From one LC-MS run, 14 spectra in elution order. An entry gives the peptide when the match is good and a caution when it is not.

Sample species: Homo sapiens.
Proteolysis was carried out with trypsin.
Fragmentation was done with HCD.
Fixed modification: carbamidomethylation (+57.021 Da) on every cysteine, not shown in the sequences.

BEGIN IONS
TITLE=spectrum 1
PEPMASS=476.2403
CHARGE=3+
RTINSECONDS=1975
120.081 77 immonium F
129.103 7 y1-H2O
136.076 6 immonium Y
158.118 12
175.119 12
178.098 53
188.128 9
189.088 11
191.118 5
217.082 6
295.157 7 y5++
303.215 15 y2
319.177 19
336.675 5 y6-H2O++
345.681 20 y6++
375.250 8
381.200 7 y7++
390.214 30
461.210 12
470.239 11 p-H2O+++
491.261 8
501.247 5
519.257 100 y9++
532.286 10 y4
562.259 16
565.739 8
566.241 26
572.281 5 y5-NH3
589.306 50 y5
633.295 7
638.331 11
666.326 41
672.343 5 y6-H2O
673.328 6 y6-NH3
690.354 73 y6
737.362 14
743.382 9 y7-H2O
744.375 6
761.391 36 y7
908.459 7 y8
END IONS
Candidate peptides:
1. (ac)-YLAEFATGNDRK	good
Mass error: +7.2 ppm; Bonds covered: 7 of 11; Residues the ladder does not order: Y1-A3, N9-D10, R11-K12

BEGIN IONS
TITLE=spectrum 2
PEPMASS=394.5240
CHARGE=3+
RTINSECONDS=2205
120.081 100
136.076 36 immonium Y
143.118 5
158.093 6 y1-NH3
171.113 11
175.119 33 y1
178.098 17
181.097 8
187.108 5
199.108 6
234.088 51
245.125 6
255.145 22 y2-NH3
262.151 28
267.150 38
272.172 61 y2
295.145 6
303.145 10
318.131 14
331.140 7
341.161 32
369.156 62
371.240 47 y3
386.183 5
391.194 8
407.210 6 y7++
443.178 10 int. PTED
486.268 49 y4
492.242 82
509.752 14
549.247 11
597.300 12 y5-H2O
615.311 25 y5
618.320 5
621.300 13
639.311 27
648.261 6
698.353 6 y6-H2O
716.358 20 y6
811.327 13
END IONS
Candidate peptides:
1. (ac)-YYPTEDVPR	good
Mass error: +8.5 ppm; Bonds covered: 7 of 8; Residues the ladder does not order: Y1-Y2

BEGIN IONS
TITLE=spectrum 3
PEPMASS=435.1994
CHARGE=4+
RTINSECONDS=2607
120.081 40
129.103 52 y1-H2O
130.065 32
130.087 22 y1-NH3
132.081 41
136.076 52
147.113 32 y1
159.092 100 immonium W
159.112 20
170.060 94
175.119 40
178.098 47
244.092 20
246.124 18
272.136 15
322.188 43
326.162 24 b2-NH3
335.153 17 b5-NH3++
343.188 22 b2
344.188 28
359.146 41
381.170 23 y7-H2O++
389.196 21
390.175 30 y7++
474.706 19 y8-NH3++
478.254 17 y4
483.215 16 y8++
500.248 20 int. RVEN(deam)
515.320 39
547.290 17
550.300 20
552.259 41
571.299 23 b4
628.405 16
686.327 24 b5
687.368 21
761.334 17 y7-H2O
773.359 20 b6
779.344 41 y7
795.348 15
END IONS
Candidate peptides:
1. WRVEN(deam)SWGEDHGHK	firm
Mass error: +1.7 ppm; Bonds covered: 7 of 13; Residues the ladder does not order: W1-R2, V3-E4, G8-D10, H11-H13

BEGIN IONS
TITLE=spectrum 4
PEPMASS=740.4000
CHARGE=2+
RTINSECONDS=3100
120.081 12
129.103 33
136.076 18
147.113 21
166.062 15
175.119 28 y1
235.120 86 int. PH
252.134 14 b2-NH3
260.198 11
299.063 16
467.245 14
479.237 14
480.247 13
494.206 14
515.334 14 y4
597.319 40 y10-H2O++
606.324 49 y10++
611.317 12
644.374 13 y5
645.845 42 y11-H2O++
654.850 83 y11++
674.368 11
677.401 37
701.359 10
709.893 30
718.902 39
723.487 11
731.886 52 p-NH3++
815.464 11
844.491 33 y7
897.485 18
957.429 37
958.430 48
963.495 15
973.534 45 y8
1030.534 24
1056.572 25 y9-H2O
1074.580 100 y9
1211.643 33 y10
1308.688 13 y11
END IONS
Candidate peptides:
1. (carb)-KPHTESLELQVR	firm
Mass error: +0.9 ppm; Bonds covered: 8 of 11; Residues the ladder does not order: S6-L7, L9-V11

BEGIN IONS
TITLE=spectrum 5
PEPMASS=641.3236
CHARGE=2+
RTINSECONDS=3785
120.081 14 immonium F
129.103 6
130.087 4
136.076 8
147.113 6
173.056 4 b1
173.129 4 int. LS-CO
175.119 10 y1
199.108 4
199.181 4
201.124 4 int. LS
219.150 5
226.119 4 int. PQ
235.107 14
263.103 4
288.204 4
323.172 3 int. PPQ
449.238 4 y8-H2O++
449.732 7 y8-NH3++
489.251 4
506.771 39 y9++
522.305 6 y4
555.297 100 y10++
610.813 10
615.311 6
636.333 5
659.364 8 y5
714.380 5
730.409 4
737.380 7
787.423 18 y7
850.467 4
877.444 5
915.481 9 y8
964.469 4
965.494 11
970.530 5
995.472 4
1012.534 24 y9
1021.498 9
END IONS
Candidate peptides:
1. (carb)-EPPQGAHFLSR	good
Mass error: +5.0 ppm; Bonds covered: 7 of 10; Residues the ladder does not order: G5-A6, F8-S10

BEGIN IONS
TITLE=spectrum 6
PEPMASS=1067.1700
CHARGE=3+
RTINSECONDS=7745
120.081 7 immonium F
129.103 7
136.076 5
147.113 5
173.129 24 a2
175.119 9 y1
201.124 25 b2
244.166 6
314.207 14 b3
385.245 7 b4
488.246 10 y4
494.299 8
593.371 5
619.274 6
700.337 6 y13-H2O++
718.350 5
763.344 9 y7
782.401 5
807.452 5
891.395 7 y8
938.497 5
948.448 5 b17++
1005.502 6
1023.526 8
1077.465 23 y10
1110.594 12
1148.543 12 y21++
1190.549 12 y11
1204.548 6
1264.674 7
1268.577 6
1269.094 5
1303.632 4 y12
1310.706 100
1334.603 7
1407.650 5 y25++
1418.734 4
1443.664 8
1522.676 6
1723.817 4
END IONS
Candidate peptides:
1. SLLAFDQQPAMHHSFANIIGEQGSMPSER via the M+1 peak	speculative
2. SLLAFDQ(deam)QPAMHHSFANIIGEQGSMPSER	speculative
3. SLLAFDQQ(deam)PAMHHSFANIIGEQGSMPSER	speculative
4. SLLAFDQQPAMHHSFAN(deam)IIGEQGSMPSER	speculative

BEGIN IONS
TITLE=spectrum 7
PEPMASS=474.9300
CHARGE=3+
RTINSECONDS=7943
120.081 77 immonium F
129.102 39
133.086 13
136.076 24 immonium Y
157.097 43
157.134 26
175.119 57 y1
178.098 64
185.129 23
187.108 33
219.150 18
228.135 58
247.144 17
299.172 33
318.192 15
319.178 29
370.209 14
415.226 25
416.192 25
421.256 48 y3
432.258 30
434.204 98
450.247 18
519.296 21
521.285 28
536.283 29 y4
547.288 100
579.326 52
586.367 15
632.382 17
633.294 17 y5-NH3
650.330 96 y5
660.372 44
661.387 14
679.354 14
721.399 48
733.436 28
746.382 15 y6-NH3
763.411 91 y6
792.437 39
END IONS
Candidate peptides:
1. (ac)-YLDLILNDFVR	good
Mass error: +8.9 ppm; Bonds covered: 5 of 10; Residues the ladder does not order: Y1-I5, F9-V10

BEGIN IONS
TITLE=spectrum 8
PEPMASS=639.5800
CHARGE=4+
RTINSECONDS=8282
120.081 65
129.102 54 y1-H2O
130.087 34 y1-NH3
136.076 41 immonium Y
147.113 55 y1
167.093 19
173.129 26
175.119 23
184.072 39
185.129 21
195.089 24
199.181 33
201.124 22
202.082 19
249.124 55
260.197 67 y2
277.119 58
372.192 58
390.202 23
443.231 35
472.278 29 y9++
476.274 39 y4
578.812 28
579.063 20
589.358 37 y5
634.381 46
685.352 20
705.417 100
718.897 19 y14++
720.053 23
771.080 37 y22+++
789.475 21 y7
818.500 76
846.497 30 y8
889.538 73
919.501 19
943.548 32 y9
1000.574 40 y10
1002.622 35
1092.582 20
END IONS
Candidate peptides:
1. (carb)-SNPGHYLGHLIGHEGPGSLLSELK	good
Mass error: -0.8 ppm; Bonds covered: 10 of 23; Residues the ladder does not order: S1-N2, P3-L10, I11-E14, S18-L19, S21-E22
Likely also present: EFLALASSSLLK (2+), giving b2 277.12; b3 390.20; y6 634.38; y7 705.42; y8 818.50; y9 889.54; y10 1002.62

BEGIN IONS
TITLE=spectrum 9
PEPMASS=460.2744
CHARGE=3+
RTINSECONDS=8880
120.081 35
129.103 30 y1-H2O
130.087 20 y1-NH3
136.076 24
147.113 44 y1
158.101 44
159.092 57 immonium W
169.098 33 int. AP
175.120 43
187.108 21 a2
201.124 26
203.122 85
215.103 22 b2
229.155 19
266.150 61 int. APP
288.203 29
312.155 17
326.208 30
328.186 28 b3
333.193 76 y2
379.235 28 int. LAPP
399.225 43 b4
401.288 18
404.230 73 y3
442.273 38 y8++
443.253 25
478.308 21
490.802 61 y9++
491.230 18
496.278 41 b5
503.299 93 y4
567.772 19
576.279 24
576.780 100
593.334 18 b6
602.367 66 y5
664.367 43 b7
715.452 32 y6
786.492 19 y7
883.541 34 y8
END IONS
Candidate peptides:
1. VDLAPPALVVAWK	firm
Mass error: -0.5 ppm; Bonds covered: 11 of 12; Residues the ladder does not order: V1-D2

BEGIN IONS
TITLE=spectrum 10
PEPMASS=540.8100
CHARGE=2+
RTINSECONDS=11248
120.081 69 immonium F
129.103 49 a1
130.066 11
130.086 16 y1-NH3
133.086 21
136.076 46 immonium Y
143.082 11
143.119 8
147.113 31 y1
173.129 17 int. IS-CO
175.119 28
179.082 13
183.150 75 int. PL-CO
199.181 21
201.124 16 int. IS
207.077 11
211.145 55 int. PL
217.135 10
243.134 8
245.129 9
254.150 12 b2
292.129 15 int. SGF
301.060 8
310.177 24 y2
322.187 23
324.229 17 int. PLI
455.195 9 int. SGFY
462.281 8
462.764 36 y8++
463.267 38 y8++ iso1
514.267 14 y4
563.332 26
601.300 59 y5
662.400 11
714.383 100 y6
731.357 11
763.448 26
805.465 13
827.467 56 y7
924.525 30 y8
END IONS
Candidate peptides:
1. (carb)-LPLISGFYK	firm
Mass error: +3.6 ppm; Bonds covered: 7 of 8; Residues the ladder does not order: G6-F7

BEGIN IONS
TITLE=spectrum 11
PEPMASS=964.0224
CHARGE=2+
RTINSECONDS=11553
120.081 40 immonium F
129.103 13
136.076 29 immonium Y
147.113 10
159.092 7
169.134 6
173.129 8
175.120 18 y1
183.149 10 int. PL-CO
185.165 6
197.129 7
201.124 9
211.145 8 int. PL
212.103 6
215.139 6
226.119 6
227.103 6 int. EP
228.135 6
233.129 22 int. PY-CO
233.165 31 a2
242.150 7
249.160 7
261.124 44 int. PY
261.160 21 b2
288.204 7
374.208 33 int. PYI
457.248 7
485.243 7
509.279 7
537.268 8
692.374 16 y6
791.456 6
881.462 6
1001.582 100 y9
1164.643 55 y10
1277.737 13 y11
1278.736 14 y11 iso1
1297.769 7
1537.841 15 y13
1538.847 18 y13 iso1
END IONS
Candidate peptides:
1. FLEPYIYPLVSPFVSR	firm
Mass error: +0.6 ppm; Bonds covered: 7 of 15; Residues the ladder does not order: F1-L2, P4-Y5, P8-V10, S11-S15

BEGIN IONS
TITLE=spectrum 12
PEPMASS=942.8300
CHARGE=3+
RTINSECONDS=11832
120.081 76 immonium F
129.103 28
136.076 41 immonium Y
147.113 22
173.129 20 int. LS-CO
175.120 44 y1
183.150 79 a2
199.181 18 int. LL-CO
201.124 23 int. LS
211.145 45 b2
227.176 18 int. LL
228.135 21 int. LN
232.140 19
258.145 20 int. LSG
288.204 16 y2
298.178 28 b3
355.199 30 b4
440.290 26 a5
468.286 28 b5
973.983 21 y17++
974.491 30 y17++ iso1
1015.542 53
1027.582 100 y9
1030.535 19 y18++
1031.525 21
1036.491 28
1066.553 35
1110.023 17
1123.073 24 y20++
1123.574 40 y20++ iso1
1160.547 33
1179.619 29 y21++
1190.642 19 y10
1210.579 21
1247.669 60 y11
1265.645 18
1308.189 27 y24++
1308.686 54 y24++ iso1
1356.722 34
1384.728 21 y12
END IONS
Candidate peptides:
1. PLSGLLNALAQDTFHGYPGITEELLR via the M+1 peak	good
Bonds covered: 13 of 25; Residues the ladder does not order: P1-L2, N7-A8, A10-F14, P18-L24

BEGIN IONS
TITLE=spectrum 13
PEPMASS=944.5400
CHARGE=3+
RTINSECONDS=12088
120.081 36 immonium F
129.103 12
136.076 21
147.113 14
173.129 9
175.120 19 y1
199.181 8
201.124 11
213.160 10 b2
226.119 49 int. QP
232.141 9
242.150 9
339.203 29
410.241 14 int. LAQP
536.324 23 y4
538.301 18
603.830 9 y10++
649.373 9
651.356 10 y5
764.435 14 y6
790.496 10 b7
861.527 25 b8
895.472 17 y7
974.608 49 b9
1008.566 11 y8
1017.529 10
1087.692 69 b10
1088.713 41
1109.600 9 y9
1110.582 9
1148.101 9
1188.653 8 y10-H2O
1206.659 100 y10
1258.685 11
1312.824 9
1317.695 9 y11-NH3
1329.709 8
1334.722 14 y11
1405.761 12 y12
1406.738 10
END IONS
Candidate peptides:
1. VLLIVHDAILPQ(deam)LAQPTLMIDFLTR	tentative
2. VLLIVHDAILPQLAQPTLMIDFLTR via the M+1 peak	speculative
3. VLLIVHDAILPQLAQ(deam)PTLMIDFLTR	speculative

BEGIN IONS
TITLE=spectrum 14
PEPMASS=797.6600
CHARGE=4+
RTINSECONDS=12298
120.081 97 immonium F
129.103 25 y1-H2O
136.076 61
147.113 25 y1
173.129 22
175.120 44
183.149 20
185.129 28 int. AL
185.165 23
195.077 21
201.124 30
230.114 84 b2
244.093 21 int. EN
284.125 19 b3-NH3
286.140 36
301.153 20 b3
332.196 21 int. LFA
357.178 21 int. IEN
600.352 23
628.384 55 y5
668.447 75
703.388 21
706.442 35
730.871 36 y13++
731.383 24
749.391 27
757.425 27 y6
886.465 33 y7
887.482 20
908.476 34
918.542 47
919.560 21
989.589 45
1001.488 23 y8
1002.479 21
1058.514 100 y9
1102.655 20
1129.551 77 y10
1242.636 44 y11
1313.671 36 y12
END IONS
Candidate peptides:
1. TQALMLHIDSFIENLFALAGDEEPEVRK via the M+1 peak	good
Bonds covered: 12 of 27; Residues the ladder does not order: T1-Q2, L4-L15, P24-R27